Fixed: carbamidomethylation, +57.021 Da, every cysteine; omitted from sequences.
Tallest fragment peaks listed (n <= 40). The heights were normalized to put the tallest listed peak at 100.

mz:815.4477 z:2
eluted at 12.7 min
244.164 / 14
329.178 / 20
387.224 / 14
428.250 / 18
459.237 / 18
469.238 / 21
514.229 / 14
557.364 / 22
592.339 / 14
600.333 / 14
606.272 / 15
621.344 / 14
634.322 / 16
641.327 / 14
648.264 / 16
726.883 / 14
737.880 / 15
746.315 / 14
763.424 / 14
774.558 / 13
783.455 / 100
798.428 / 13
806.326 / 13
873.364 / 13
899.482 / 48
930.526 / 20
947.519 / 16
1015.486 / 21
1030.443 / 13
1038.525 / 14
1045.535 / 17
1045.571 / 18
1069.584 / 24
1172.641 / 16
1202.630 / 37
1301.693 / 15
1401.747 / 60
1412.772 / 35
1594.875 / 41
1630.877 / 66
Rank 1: VTQVTGNFPEPLLSK [very likely, 90%]
Mods: none
Chemical formula: C74H120N18O23
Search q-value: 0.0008
Protein: Adenosine deaminase domain-containing protein 1 (Adad1, Q5SUE7)
Organism: Mus musculus
Precursor neutral mass: 1628.881 Da
Order not fixed by the main ion series: V1-Q3, T5-N7, P9-E10, P11-K15
Peaks accounted for: 329.178 [b3] | 428.250 [b4] | 557.364 [y5] | 783.455 [y7] | 930.526 [y8] | 1202.630 [y11] | 1301.693 [y12]

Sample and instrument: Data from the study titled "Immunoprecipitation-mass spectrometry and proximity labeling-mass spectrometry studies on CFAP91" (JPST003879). Species: Mus musculus. Sample conditions: method: nanoLC-MS/MS, timsTOF Pro. Digestion: trypsin.